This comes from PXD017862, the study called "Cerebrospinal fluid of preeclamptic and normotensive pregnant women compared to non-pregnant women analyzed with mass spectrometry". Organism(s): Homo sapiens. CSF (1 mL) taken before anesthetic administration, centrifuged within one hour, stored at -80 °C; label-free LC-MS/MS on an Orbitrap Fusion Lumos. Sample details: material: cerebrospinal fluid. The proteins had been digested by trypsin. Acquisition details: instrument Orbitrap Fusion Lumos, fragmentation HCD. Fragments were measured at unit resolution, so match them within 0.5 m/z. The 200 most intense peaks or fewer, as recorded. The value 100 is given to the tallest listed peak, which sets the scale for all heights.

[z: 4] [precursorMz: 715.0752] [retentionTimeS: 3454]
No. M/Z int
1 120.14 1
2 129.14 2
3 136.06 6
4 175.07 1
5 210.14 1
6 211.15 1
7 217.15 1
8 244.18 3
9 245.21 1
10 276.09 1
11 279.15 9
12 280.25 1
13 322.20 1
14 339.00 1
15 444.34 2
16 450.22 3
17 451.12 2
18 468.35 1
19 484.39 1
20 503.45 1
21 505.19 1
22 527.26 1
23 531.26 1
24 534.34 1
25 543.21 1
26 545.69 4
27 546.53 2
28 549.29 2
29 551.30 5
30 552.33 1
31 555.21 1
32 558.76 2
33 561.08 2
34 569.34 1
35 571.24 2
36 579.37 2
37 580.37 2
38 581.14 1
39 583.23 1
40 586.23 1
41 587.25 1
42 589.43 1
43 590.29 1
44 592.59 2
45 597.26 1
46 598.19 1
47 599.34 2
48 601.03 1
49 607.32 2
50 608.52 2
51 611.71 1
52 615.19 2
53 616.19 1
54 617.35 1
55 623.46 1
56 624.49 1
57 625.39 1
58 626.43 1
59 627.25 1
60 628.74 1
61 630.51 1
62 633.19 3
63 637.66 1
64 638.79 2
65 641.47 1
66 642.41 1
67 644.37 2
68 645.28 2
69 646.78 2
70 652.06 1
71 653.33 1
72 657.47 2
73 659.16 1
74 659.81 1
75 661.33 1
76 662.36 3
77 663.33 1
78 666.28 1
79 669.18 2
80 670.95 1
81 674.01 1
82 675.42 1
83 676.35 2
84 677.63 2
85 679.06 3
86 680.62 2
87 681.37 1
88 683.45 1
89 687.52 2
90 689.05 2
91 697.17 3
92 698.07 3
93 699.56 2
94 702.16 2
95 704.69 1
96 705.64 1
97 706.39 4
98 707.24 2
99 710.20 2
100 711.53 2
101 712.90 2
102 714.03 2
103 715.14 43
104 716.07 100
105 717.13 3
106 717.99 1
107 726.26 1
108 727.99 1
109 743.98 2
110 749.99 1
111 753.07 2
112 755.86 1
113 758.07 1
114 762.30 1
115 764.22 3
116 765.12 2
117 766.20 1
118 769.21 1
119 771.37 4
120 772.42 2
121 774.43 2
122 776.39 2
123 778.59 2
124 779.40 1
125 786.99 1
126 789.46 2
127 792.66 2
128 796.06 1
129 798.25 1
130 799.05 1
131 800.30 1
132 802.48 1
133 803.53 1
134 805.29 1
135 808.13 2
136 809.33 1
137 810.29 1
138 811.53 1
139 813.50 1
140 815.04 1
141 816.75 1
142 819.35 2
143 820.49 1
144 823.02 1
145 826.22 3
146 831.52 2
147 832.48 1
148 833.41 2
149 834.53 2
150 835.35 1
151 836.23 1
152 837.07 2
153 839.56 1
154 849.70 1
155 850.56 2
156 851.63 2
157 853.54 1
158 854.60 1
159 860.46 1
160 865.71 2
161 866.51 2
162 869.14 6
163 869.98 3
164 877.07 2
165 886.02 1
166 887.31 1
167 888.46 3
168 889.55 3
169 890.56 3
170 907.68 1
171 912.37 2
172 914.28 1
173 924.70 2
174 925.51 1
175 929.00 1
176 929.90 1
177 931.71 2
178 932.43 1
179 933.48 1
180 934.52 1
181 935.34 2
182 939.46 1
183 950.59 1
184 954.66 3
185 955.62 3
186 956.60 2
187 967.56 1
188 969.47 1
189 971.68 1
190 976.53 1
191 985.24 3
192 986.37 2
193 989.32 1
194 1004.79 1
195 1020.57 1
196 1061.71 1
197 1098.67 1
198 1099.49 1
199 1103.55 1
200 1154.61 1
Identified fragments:
- y1, 175.07
- y2, 322.20
- y4, 450.22
- y5, 551.30
- y7, 771.37
- y8, 934.52
- y10, 1154.61
- y12++, 706.39
- y15++, 869.14
- y17++, 985.24
- y19++, 1098.67
- b2, 217.15
- b7, 662.36
- b8, 776.39
- imm. F, 120.14
- imm. Y, 136.06
- y5 iso1, 552.33
- b7 iso1, 663.33
- y7 iso1, 772.42
Sequence: LCMGSGLNLCEPNNKEGYYGYTGAFR
Confidence in the match: fairly high, 90%
Lower-ranked matches: none found
PTMs: none; Formula: C124H185N33O39S3; Calculated mass: 2856.2670 Da; Precursor error: +1.7 ppm; Intensity explained: 10%; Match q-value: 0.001; Protein: Serotransferrin (TF, P02787); Position in protein: 516-541; Residues the ladder does not order: L1-C2, M3-L7, C10-E11, P12-N14, K15-E16, G17-Y18, G20-Y21, G23-A24